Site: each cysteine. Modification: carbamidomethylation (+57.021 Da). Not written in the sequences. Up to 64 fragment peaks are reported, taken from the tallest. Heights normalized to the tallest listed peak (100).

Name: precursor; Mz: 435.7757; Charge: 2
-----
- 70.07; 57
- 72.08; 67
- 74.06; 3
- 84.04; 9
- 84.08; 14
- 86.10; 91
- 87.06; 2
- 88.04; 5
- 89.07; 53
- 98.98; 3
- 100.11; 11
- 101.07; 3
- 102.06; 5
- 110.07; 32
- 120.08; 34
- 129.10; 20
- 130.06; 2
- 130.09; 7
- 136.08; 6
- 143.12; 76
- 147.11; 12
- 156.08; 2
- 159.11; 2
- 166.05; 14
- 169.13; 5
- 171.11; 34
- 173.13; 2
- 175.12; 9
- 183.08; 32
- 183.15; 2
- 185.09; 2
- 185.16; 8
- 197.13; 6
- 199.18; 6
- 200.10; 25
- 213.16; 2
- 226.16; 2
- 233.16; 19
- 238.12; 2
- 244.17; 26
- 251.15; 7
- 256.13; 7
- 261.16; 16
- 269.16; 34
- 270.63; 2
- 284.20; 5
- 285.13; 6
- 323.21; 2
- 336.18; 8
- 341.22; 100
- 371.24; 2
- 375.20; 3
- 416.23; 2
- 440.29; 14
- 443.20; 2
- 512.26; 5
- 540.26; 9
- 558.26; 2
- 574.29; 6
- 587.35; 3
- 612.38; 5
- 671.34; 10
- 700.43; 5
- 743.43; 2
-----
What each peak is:
147.11  y(1)+ +K
244.17  y(2)+ +P
341.22  y(3)+ +P
440.29  y(4)+ +V
587.35  y(5)+ +F
700.43  y(6)+ +L
171.11  b(2)+ +AV
284.20  b(3)+ +L
129.10  y(1)-H2O+
130.09  y(1)-NH3+
226.16  y(2)-H2O+
323.21  y(3)-H2O+
143.12  a(2)+
169.13  VP-CO internal
185.16  VL-CO internal
197.13  VP internal
213.16  VL internal
233.16  LF-CO internal
261.16  LF internal
70.07  immonium P
72.08  immonium V
84.08  immonium K-NH3
86.10  immonium L/I
120.08  immonium F
Possible sequences:
1) AVLFVPPK (confidence 0.99)
Molecular formula: C44H71N9O9; Theoretical neutral mass: 869.5375 Da; Residues the ladder does not order: A1-V2

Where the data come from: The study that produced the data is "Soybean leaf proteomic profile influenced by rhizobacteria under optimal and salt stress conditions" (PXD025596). The sample originates from Glycine max. Recorded for this sample: material: leaf; setting: growth chamber, vermiculite; time: 28 days after planting. The sample was digested using trypsin. Note that the instrument was Q Exactive HF.